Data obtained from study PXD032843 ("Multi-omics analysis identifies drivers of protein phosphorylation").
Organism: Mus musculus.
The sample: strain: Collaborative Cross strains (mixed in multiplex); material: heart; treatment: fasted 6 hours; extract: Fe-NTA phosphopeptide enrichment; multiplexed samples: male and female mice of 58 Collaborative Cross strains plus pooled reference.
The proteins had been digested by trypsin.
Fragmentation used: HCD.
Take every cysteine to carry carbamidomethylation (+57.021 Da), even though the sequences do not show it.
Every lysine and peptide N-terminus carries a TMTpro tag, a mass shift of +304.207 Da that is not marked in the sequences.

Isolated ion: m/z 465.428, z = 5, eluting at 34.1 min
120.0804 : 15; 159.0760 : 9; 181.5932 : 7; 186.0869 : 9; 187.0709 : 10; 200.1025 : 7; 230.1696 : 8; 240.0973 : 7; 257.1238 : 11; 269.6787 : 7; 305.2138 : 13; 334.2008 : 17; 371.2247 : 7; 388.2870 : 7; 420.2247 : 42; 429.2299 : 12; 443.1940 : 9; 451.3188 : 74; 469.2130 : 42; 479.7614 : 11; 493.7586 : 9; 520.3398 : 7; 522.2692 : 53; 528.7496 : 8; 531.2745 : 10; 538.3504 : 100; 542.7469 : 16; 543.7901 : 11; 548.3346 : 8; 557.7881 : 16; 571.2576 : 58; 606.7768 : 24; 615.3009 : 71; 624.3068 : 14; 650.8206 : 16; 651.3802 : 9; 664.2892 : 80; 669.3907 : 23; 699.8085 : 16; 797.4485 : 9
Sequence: RHS(+79.97)GDFGADAQGAMSK
Est. probability: 0.99
Other candidates: none found
Molecular formula: C82[13C]14H154N25[15N]4O33PS; Calculated mass: 2322.1073 Da; Share of listed intensity explained: 88%; Bond coverage: 10 of 15; Protein match: Myoglobin (Mb, P04247); Residues: 119-134; Species: Mus musculus
Peak identities: 451.32 y1 +K | 538.35 y2 +S | 269.68 y2^2 | 669.39 y3 +M | 797.45 y5 +GA | 469.21 b5^2 | 542.75 b6^2 +F | 571.26 b7^2 +G | 606.78 b8^2 +A | 664.29 b9^2 +D | 443.19 b9^3 | 699.81 b10^2 +A | 520.34 y2-18 | 651.38 y3-18 | 334.20 b3-98^2 | 420.22 b5-98^2 | 493.76 b6-98^2 | 522.27 b7-98^2 | 557.79 b8-98^2 | 615.30 b9-98^2 | 650.82 b10-98^2 | 159.08 AD-28 internal | 186.09 QG internal | 187.07 AD internal | 200.10 AQ internal | 257.12 AQG internal | 120.08 imm F | 305.21 tag ion